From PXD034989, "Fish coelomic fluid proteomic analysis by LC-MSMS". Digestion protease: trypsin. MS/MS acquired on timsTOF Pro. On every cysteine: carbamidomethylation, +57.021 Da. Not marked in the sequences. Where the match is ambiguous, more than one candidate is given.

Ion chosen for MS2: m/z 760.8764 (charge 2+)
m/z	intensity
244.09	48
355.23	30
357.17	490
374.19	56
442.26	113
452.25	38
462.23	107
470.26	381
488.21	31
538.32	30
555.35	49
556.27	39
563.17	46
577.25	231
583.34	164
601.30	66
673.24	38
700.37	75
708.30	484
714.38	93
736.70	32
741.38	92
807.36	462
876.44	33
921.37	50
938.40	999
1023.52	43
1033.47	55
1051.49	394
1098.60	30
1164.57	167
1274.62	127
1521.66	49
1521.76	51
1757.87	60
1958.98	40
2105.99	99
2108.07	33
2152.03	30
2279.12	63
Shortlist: {"IDQLIMVMDSNNK": "99%"}
Modified residues: none
Chemical formula: C63H109N17O22S2
Mass error: +0.5 ppm
Intensity explained: 81%
Bond coverage: 7 of 12
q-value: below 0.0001
Order not shown by the fragments: I1-Q3, S10-K13
Marked peaks:
y4+	462.23
y5+	577.25
y6+	708.30
y7+	807.36
y8+	938.40
y9+	1051.49
y10+	1164.57
b3+	357.17
b4+	470.26
b5+	583.34
b6+	714.38
y8-NH3+	921.37
y9-H2O+	1033.47
y11-H2O+	1274.62
b4-H2O+	452.25
a4+	442.26
a5+	555.35
DQ internal	244.09
QLI internal	355.23